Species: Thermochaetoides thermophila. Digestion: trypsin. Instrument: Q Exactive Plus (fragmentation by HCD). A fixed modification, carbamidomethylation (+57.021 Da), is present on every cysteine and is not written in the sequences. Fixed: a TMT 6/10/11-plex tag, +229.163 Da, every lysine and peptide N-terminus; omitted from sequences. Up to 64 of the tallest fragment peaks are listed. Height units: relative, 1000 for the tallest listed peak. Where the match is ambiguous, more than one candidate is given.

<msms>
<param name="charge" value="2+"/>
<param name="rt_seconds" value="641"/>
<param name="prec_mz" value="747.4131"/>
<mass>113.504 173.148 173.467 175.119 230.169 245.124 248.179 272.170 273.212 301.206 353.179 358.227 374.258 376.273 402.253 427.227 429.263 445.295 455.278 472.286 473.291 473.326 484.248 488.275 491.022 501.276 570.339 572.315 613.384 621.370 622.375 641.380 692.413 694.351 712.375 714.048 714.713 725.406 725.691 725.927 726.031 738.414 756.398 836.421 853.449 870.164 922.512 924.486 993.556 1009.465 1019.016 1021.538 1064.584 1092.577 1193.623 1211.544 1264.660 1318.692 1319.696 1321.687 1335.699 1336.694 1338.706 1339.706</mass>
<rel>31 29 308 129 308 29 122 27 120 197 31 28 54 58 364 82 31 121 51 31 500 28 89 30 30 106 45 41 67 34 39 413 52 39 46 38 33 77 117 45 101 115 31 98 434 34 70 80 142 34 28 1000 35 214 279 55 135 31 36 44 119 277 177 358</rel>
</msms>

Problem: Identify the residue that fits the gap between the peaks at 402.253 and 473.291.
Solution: Peak-to-peak difference 71.038; matches alanine (A), residue mass 71.037.

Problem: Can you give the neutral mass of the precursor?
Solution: 1492.812 Da, from (m/z − 1.00728) × 2.

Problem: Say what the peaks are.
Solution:
- y11, 1021.538
- b3, 473.291
- y9, 853.449
- b5, 641.380
- b2, 402.253
- whole tag, 230.169
- y13, 1193.623
- y12, 1092.577
- b1, 301.206
- b9, 993.556
- y1, 175.119
- a3, 445.295
- a1, 273.212
- parent-H2O++, 738.414
- y5, 501.276
- y9-NH3, 836.421
- y5-NH3, 484.248
- y9++, 427.227
- y10, 924.486
- b8, 922.512
- a5, 613.384
- a2, 374.258
- b3-H2O, 455.278
- b4, 570.339
- y6, 572.315
- y8, 756.398
- APPS internal, 353.179
- y2-NH3, 245.124

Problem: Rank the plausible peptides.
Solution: ATAPAPPSAPAASR [99%]

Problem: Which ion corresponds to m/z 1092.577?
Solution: At m/z 1092.577: y12, corresponding to the last 12 residues (APAPPSAPAASR), charge 1+.